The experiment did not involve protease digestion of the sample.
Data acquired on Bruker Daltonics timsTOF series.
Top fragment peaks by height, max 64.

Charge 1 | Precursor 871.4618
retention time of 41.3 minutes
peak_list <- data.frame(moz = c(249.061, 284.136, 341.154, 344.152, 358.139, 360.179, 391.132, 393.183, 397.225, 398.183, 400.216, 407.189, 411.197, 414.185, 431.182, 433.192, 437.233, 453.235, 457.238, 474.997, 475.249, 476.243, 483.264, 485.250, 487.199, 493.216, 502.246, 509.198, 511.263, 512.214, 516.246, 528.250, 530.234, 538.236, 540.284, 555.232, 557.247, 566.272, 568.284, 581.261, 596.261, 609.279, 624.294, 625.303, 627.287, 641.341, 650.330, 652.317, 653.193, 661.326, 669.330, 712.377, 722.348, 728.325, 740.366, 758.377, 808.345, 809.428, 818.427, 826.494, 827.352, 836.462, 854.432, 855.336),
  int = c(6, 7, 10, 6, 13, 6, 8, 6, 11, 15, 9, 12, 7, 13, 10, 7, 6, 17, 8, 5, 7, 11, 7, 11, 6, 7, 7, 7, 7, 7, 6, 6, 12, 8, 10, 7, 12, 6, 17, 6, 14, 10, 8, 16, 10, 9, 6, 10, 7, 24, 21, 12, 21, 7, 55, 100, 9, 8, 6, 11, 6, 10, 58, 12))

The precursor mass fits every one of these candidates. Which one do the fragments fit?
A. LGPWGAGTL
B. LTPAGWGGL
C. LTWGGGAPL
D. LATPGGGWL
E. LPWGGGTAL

E, that is, LPWGGGTAL.

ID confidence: high, 99%
Explained peaks: 284.136: int. PW, 341.154: int. PWG, 397.225: b3, 398.183: int. PWGG, 400.216: y5-H2O, 457.238: y6-H2O, 475.249: y6, 483.264: a5, 511.263: b5, 540.284: a6, 568.284: b6, 641.341: a7, 661.326: y7, 669.330: b7, 712.377: a8, 740.366: b8, 758.377: y8, 854.432: precursor-NH3